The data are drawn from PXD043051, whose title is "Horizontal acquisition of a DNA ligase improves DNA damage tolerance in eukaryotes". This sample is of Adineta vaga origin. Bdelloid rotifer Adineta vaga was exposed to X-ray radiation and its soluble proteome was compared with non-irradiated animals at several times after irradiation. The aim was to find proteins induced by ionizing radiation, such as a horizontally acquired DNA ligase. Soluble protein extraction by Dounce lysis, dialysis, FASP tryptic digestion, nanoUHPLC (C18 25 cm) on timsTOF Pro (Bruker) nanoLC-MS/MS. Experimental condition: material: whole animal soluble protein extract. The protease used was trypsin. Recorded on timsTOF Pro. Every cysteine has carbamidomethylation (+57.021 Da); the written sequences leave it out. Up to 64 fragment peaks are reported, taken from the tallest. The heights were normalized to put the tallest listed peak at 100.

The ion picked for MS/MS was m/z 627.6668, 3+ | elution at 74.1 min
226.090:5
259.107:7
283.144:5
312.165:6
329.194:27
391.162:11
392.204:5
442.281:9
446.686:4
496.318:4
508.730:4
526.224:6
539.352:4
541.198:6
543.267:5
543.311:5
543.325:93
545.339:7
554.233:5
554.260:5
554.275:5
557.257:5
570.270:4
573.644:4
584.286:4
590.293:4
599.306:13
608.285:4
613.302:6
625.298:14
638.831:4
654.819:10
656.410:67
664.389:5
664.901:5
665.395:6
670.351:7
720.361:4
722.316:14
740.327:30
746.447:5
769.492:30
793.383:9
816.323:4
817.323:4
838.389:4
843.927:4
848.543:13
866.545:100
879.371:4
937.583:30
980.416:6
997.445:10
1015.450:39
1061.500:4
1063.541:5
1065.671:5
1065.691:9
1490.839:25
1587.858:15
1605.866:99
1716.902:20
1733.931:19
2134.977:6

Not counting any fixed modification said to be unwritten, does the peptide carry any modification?
Nope.

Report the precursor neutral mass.
Computed: 1879.979 Da. Method: (m/z − 1.00728) × 3.

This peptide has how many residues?
Length: 16 residues.

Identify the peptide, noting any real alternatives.
FQDYFDKAPLLTIPGR
Confidence: 99%

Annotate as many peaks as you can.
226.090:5 [none]
259.107:7 [b2-NH3+]
283.144:5 [none]
312.165:6 [y3-NH3+]
329.194:27 [y3+]
391.162:11 [b3+]
392.204:5 [none]
442.281:9 [y4+]
446.686:4 [none]
496.318:4 [none]
508.730:4 [none]
526.224:6 [none]
539.352:4 [none]
541.198:6 [internal DYFD]
543.267:5 [none]
543.311:5 [none]
543.325:93 [y5+]
545.339:7 [none]
554.233:5 [b4+]
554.260:5 [internal YFDK]
554.275:5 [none]
557.257:5 [none]
570.270:4 [none]
573.644:4 [none]
584.286:4 [none]
590.293:4 [none]
599.306:13 [none]
608.285:4 [none]
613.302:6 [b10++]
625.298:14 [none]
638.831:4 [none]
654.819:10 [none]
656.410:67 [y6+]
664.389:5 [y12++]
664.901:5 [none]
665.395:6 [none]
670.351:7 [none]
720.361:4 [b12++]
722.316:14 [none]
740.327:30 [none]
746.447:5 [none]
769.492:30 [y7+]
793.383:9 [none]
816.323:4 [b6+]
817.323:4 [none]
838.389:4 [none]
843.927:4 [none]
848.543:13 [y8-H2O+]
866.545:100 [y8+]
879.371:4 [none]
937.583:30 [y9+]
980.416:6 [none]
997.445:10 [b8-H2O+]
1015.450:39 [b8+]
1061.500:4 [none]
1063.541:5 [none]
1065.671:5 [y10+]
1065.691:9 [none]
1490.839:25 [y13+]
1587.858:15 [y14-H2O+]
1605.866:99 [y14+]
1716.902:20 [y15-NH3+]
1733.931:19 [y15+]
2134.977:6 [none]